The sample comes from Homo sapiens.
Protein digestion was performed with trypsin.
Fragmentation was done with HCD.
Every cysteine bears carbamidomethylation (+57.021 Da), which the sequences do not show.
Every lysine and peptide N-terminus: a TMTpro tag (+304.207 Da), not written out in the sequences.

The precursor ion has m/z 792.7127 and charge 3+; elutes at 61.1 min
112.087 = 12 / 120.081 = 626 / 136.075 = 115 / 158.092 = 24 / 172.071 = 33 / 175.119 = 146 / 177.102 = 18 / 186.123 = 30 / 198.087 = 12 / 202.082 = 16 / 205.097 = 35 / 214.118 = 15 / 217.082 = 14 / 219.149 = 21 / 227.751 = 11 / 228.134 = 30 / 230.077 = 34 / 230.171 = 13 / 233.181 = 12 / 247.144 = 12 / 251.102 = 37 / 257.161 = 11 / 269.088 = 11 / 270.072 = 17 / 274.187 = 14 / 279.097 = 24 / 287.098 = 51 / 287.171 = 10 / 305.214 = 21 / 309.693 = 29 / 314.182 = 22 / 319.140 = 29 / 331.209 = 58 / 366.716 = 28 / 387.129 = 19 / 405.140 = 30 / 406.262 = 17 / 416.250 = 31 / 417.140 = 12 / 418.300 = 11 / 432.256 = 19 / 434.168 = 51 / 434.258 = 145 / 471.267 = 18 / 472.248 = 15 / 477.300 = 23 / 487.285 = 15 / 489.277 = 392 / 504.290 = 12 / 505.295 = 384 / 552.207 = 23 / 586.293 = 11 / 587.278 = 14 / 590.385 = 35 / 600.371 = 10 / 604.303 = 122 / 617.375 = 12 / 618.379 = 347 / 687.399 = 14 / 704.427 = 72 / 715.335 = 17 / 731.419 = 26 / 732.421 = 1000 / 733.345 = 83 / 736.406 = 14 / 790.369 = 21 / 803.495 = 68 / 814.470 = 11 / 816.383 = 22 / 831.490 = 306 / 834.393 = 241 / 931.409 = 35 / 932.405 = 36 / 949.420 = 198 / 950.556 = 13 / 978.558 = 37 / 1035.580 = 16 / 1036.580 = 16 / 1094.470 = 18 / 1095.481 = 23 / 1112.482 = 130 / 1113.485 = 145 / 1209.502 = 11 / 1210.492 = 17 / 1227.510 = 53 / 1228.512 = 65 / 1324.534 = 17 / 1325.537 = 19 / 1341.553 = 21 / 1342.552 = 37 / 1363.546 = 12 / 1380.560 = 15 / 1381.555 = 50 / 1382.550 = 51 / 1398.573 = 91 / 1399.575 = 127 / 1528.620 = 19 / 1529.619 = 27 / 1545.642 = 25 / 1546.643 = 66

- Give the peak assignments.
  175.119 [y1 +R], 274.187 [y2 +V], 331.209 [y3 +G], 432.256 [y4 +T], 489.277 [y5 +G], 604.303 [y6 +D], 733.345 [y7 +E], 834.393 [y8 +T], 949.420 [y9 +D], 1112.482 [y10 +Y], 1227.510 [y11 +D], 1341.553 [y12 +N], 1398.573 [y13 +G], 1545.642 [y14 +F], 434.258 [b1 +E], 505.295 [b2 +A], 618.379 [b3 +L], 732.421 [b4 +N], 831.490 [b5 +V], 978.558 [b6 +F], 1035.580 [b7 +G], 158.092 [y1-NH3], 257.161 [y2-NH3], 314.182 [y3-NH3], 471.267 [y5-H2O], 472.248 [y5-NH3], 586.293 [y6-H2O], 587.278 [y6-NH3], 715.335 [y7-H2O], 816.383 [y8-H2O], 931.409 [y9-H2O], 1094.470 [y10-H2O], 1209.502 [y11-H2O], 1210.492 [y11-NH3], 1324.534 [y12-NH3], 1380.560 [y13-H2O], 1381.555 [y13-NH3], 1528.620 [y14-NH3], 487.285 [b2-H2O], 600.371 [b3-H2O], 814.470 [b5-NH3], 406.262 [a1], 477.300 [a2], 590.385 [a3], 704.427 [a4], 803.495 [a5], 950.556 [a6], 172.071 [internal GN], 177.102 [internal FG-CO], 186.123 [internal NV-CO], 202.082 [internal ND-CO], 205.097 [internal FG], 214.118 [internal NV], 217.082 [internal DT], 219.149 [internal VF-CO], 228.134 [internal LN], 230.077 [internal ND], 247.144 [internal VF], 251.102 [internal DY-CO], 279.097 [internal DY], 287.098 [internal GND], 319.140 [internal FGN], 434.168 [internal FGND], 112.087 [imm R-NH3], 120.081 [imm F], 136.075 [imm Y], 305.214 [whole tag], 932.405 [y9-H2O iso1], 1036.580 [b7 iso1], 1095.481 [y10-H2O iso1], 1113.485 [y10 iso1], 1228.512 [y11 iso1], 1325.537 [y12-NH3 iso1], 1382.550 [y13-NH3 iso1], 1399.575 [y13 iso1], 1529.619 [y14-NH3 iso1]

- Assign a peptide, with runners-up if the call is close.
  1) EALNVFGNDYDTEDGTGVR	confident

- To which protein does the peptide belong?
  UDP-glucose 4-epimerase (GALE, Q14376), residues 221 to 239.

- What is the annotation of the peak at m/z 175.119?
  Ion y1 is the peak at m/z 175.119: the last residue (R), charge 1+.

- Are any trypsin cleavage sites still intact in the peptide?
  No missed cleavages.

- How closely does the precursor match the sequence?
  The expected m/z is 792.7140, making the error -1.6 ppm.